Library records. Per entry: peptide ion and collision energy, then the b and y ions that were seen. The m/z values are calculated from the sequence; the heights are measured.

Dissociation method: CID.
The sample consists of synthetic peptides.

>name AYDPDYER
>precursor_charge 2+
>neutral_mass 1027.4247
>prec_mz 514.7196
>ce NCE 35
Peak	m/e	rel. int.	annotation
1	175.119	7	y1
2	235.108	317	b2
3	304.162	21	y2
4	340.156	38	y5^2
5	350.135	595	b3
6	397.669	201	y6^2
7	447.187	6	b4
8	467.225	21	y3
9	479.201	26	y7^2
10	562.214	10	b5
11	582.252	19	y4
12	679.305	954	y5
13	725.278	15	b6
14	794.332	999	y6
15	854.320	11	b7
16	957.395	10	y7

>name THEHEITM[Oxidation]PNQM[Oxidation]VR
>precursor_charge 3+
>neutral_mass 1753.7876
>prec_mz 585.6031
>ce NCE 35
Peak	m/e	rel. int.	annotation
1	175.119	6	y1
2	211.115	2	y3^2
3	239.114	39	b2
4	253.111	1	b4^2
5	274.187	23	y2
6	275.144	2	y4^2
7	317.633	19	b5^2
8	332.166	6	y5^2
9	368.156	16	b3
10	374.175	56	b6^2
11	380.692	519	y6^2
12	421.223	43	y3
13	424.698	91	b7^2
14	454.210	107	y7^2
15	498.216	776	b8^2
16	504.734	172	y8^2
17	505.215	172	b4
18	546.743	21	b9^2
19	549.281	115	y4
20	561.276	41	y9^2
21	603.764	46	b10^2
22	625.797	6	y10^2
23	634.258	53	b5
24	663.324	61	y5
25	667.793	33	b11^2
26	694.326	13	y11^2
27	741.311	34	b12^2
28	747.342	163	b6
29	758.848	88	y12^2
30	760.377	999	y6
31	790.845	40	b13^2
32	827.377	1	y13^2
33	848.390	67	b7
34	907.412	48	y7
35	995.425	210	b8
36	1008.460	20	y8
37	1092.478	1	b9
38	1121.544	3	y9
39	1206.521	2	b10
40	1250.587	2	y10
41	1334.579	1	b11

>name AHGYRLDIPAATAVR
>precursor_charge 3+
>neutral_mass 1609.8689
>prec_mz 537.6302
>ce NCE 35
Peak	m/e	rel. int.	annotation
1	173.116	2	y3^2
2	175.119	10	y1
3	209.103	179	b2
4	215.098	1	b4^2
5	223.640	2	y4^2
6	259.158	1	y5^2
7	266.125	14	b3
8	274.187	10	y2
9	293.148	2	b5^2
10	294.677	1	y6^2
11	343.203	569	y7^2
12	345.224	28	y3
13	349.690	2	b6^2
14	399.745	17	y8^2
15	407.204	465	b7^2
16	429.188	6	b4
17	446.272	180	y4
18	457.259	3	y9^2
19	463.746	556	b8^2
20	512.272	126	b9^2
21	517.309	245	y5
22	547.791	79	b10^2
23	583.309	49	b11^2
24	585.289	3	b5
25	588.346	177	y6
26	591.851	9	y11^2
27	633.833	31	b12^2
28	669.352	16	b13^2
29	673.383	106	y12^2
30	685.399	490	y7
31	698.373	2	b6
32	701.894	999	y13^2
33	770.423	9	y14^2
34	798.483	116	y8
35	813.400	67	b7
36	913.510	3	y9
37	926.484	301	b8
38	1026.594	5	y10
39	1094.574	5	b10
40	1165.611	1	b11